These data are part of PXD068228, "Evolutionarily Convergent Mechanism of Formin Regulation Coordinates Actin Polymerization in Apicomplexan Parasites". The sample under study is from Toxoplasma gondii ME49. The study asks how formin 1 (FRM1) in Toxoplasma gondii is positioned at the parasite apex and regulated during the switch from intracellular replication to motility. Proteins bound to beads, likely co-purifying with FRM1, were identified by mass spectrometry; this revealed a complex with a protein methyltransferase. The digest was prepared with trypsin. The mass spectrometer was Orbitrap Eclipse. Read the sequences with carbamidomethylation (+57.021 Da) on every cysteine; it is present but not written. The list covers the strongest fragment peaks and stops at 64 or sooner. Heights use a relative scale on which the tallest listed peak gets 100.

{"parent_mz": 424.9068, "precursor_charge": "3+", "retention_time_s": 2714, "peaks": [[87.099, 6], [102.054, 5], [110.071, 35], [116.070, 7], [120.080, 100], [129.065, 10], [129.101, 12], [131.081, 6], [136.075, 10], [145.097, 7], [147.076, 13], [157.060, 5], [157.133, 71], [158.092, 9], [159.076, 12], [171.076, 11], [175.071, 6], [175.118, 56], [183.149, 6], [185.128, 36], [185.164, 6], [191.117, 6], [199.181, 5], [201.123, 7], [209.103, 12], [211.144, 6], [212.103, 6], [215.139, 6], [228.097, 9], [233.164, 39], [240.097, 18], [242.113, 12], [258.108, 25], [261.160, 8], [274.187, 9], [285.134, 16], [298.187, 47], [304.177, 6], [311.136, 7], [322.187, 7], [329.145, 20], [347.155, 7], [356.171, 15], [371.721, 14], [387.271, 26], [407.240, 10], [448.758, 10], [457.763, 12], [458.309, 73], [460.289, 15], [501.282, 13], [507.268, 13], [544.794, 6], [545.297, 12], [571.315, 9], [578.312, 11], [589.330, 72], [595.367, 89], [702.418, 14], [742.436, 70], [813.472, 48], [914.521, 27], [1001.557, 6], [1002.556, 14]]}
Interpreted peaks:
y_1	175.118
y_2	274.187
y_3	387.271
y_4	458.309
y_5	595.367
y_5^2	298.187
y_6	742.436
y_6^2	371.721
y_7	813.472
y_7^2	407.240
y_8	914.521
y_8^2	457.763
y_9	1001.557
y_9^2	501.282
y_10^2	544.794
b_2	185.128
y_1-NH3	158.092
y_8-H2O^2	448.758
a_2	157.133
internal-AS-CO	131.081
internal-SS-CO	147.076
internal-SS-H2O	157.060
internal-AS	159.076
internal-SS	175.071
internal-HA	209.103
internal-FH	285.134
internal-HAL	322.187
internal-ASST	347.155
internal-AFH	356.171
imm H	110.071
imm F	120.080
Top hit: LASSTAFHALVR, probability 99%
Mods: none
Formula: C57H93N17O16
Precursor error: -0.0 ppm
Backbone bonds with an ion: 10 of 11
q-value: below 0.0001
Precursor neutral mass: 1271.699 Da